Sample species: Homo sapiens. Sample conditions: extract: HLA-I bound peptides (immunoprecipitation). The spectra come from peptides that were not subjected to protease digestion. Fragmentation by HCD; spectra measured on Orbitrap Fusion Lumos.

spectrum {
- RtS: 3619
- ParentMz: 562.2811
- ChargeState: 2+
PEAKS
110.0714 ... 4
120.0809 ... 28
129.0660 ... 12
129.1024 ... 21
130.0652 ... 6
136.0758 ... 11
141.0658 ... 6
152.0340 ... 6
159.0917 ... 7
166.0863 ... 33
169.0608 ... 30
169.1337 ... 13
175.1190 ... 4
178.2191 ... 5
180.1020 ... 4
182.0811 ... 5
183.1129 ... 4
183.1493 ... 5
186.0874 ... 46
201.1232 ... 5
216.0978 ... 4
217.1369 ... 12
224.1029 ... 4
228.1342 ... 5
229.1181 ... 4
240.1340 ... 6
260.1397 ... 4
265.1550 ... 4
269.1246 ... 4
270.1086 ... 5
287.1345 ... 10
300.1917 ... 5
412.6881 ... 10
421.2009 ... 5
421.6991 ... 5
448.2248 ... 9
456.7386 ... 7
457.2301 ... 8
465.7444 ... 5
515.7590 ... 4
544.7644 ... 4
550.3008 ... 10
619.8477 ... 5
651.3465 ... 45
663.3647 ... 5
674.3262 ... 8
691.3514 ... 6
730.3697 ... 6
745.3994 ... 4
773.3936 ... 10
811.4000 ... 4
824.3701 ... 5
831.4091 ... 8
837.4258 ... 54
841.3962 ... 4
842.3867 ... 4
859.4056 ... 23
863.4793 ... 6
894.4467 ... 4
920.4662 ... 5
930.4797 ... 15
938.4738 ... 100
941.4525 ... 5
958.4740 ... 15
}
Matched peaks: 166.0863 y1 +F, 265.1550 y2 +V, 550.3008 y4 +RE, 651.3465 y5 +T, 837.4258 y6 +W, 938.4738 y7 +T, 186.0874 b2 +GQ, 287.1345 b3 +T, 730.3697 b6 +WTR, 859.4056 b7 +E, 958.4740 b8 +V, 920.4662 y7-H2O, 169.0608 b2-NH3, 269.1246 b3-H2O, 270.1086 b3-NH3, 841.3962 b7-H2O, 842.3867 b7-NH3, 421.2009 b7-H2O^2+, 941.4525 b8-NH3, 831.4091 a7, 930.4797 a8, 201.1232 internal-EV-CO, 229.1181 internal-EV, 120.0809 imm(F), 159.0917 imm(W)
Possible sequences: {"GQTWTREVF": "99%"}
Modified residues: none; Theoretical neutral mass: 1122.5458 Da; Backbone bonds with an ion: 7 of 8; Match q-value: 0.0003; Organism: Homo sapiens; Residues whose order the peaks leave open: G1-Q2